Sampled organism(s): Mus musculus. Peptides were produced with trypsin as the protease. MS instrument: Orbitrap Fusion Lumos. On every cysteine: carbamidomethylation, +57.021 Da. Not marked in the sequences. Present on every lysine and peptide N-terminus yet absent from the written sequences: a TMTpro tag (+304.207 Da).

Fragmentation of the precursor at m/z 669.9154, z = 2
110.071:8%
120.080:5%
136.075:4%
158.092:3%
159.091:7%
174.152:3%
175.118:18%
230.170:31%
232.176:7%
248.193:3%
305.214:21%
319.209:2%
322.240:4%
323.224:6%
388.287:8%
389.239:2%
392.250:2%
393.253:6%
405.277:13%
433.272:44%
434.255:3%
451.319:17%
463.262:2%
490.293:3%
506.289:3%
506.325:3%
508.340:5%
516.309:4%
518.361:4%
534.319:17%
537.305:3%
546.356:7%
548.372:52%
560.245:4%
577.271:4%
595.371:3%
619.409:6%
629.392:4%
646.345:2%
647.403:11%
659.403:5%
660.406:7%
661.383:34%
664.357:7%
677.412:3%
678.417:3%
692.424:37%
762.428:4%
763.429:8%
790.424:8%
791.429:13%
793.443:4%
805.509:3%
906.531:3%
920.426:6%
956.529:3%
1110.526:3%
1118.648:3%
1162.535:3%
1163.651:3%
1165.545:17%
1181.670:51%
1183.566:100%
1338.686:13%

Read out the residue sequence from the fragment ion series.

The 2+ precursor ion, m/z 669.9154, has neutral mass 1337.816 Da.

y-ion series, C-terminus onward, starting at 19.018 (water plus a proton):
y1 451.319: +432.301 = K(+304.21)
y3 595.371: +144.052 = perhaps G + S (order unknown)
y4 692.424: +97.053 = P
y5 805.509: +113.085 = L/I
Going from the last y ion to the whole peptide (MH+): 533.31 = perhaps Q + T, after taking off the terminal +304.21 (order unknown)

b fragments, read from the N-terminus, starting with one proton (1.007):
b1 433.272: +432.265 = Q with the terminal +304.21
b2 534.319: +101.047 = T
b3 647.403: +113.084 = L/I

Putting the steps together: QTLP<gap 144.052>K. This is not a full sequence. Read L as L or I.

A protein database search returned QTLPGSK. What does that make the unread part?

144.052 Da is GS, whose residues add up to 144.053.
Total: 1337.816 Da calculated, 1337.816 Da from the precursor.

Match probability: 95%
Peak identities: tag ion at 305.214; a1 at 405.277; b1 at 433.272; y1 at 451.319; a2 at 506.325; b2-H2O at 516.309; b2 at 534.319; y3 at 595.371; a3 at 619.409; b3-H2O at 629.392; b3 at 647.403; y4 at 692.424; y5 at 805.509
Probably mixed in: GGSASVWSER (2+, m/z 670.35): y1 at 175.118; b3 at 506.289; y4 at 577.271; b5 at 664.357; b6 at 763.429